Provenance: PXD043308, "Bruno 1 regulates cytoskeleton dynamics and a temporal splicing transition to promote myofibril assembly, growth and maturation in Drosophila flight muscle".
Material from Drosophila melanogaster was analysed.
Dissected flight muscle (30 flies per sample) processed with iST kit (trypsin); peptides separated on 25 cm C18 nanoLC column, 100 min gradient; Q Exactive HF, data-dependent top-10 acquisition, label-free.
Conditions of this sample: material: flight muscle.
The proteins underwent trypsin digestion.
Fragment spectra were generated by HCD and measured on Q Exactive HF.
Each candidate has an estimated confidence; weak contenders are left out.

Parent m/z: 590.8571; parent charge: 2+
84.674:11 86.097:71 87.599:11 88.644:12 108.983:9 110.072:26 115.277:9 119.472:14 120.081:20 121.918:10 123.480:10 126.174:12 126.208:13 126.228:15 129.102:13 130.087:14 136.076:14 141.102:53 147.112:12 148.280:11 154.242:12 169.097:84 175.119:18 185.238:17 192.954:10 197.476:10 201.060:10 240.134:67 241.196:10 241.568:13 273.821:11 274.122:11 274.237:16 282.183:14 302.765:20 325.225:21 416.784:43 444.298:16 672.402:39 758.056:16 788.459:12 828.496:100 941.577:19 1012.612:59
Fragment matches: y1 (175.119) | y4 (444.298) | y6 (672.402) | y8 (828.496) | y9 (941.577) | y10 (1012.612) | b2 (169.097) | b3 (240.134) | a2 (141.102) | int PAL (282.183) | immonium L/I (86.097)
Ranked matches:
  APALGVLDVIGR, probability 99%
PTMs: none; Elemental formula: C53H93N15O15; Bond coverage: 6 of 11; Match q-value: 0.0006; Species: Drosophila melanogaster; Residues the ladder does not order: A1-P2, G5-V6, L7-D8, V9-G11